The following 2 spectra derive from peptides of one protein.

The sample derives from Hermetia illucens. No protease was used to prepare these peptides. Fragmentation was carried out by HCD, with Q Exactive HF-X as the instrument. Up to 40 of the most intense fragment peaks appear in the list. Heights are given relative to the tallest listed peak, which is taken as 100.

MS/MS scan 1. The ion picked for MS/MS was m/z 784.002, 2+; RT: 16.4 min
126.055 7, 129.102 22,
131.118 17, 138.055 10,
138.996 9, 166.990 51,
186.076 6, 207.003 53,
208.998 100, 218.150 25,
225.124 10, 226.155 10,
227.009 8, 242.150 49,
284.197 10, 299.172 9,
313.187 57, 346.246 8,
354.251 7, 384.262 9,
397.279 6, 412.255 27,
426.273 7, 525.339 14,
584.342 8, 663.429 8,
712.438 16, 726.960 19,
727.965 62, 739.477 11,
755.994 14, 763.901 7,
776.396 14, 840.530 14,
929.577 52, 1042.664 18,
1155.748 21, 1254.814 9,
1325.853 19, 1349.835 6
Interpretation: IQAVLLPKKTEKKA [near certain]
Ion assignments: 218.150: y(2), 346.246: y(3), 929.577: y(8), 1042.664: y(9), 1155.748: y(10), 1254.814: y(11), 1325.853: y(12), 663.429: y(12) 2+, 242.150: b(2), 313.187: b(3), 412.255: b(4), 525.339: b(5), 739.477: b(13) 2+, 225.124: b(2)-NH3, 384.262: a(4), 226.155: int PK, 284.197: int AVL, 299.172: int QAV, 354.251: int PKK, 397.279: int AVLL, 584.342: int PKKTE, 712.438: int PKKTEK

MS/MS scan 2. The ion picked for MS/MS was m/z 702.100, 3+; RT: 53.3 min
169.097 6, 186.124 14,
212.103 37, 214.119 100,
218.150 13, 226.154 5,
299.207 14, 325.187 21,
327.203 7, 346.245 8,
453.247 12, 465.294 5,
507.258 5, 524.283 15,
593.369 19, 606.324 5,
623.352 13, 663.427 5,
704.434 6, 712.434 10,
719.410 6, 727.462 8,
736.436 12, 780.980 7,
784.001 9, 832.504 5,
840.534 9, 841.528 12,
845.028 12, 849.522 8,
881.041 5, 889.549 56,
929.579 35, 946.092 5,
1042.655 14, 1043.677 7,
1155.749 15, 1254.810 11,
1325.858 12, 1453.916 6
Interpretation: GGVLPNIQAVLLPKKTEKKA [near certain]
Ion assignments: 218.150: y(2), 346.245: y(3), 704.434: y(6), 929.579: y(8), 465.294: y(8) 2+, 1042.655: y(9), 1155.749: y(10), 1254.810: y(11), 1325.858: y(12), 663.427: y(12) 2+, 1453.916: y(13), 727.462: y(13) 2+, 784.001: y(14) 2+, 889.549: y(16) 2+, 946.092: y(17) 2+, 214.119: b(3), 327.203: b(4), 832.504: y(15)-NH3 2+, 881.041: y(16)-NH3 2+, 186.124: a(3), 299.207: a(4), 212.103: int PN, 226.154: int PK, 325.187: int LPN, 453.247: int PNIQ, 524.283: int PNIQA, 623.352: int PNIQAV, 712.434: int PKKTEK

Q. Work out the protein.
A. Histone H2A (HERILL_LOCUS13996, A0A7R8YZI2).

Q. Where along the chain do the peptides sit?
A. GGVLPNIQAVLLPKKTEKKA (105-124), IQAVLLPKKTEKKA (111-124).

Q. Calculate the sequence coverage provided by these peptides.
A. The peptides cover 20 of the 124 residues, i.e. 16%.